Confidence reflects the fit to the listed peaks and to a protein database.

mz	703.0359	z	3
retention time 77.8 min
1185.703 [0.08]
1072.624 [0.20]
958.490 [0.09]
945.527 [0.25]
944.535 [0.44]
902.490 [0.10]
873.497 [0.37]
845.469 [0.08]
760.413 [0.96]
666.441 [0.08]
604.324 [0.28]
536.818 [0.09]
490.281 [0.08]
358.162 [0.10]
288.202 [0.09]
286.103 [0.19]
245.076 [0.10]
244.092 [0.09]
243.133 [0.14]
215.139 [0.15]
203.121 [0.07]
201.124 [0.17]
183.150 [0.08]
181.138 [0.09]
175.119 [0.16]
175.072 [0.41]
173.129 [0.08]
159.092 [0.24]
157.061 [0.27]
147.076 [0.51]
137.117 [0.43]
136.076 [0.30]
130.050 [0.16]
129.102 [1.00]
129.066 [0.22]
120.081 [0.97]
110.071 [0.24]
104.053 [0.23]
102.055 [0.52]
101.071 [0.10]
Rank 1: SSENFDELLKALGVNAMLR, firm, 99%
Chemical formula: C91H151N25O30S; Calculated mass: 2106.0779 Da; Matched intensity: 65%; Cleavages seen: 12 of 18; Protein match: Cellular retinoic acid-binding protein 1 (CRABP1, P29762); Position in protein: 12-30; Observed mass: 2106.086 Da; Order taken from the database: F5-L8, G13-V14, A16-M17
Ions assigned: 102.055 imm E, 104.053 imm M, 120.081 imm F, 147.076 a2+, 157.061 b2-H2O+, 175.072 b2+, 175.119 y1+, 215.139 internal-EL-CO, 243.133 internal-EL, 244.092 internal-EN, 245.076 internal-DE, 286.103 b3-H2O+, 288.202 y2+, 358.162 internal-DEL, 490.281 y4+, 536.818 y10++, 604.324 y5+, 760.413 y7+, 845.469 y15++, 873.497 y8+, 902.490 y16++, 944.535 y9+, 1072.624 y10+, 1185.703 y11+

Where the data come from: The sample was obtained from Homo sapiens. Recorded for this sample: strain: MCF-7; material: cell lysate; method: SILAC, Q Exactive; silac pair: MCF-7 vs MCF-7 control. The proteins underwent trypsin digestion. Precursors were fragmented using HCD.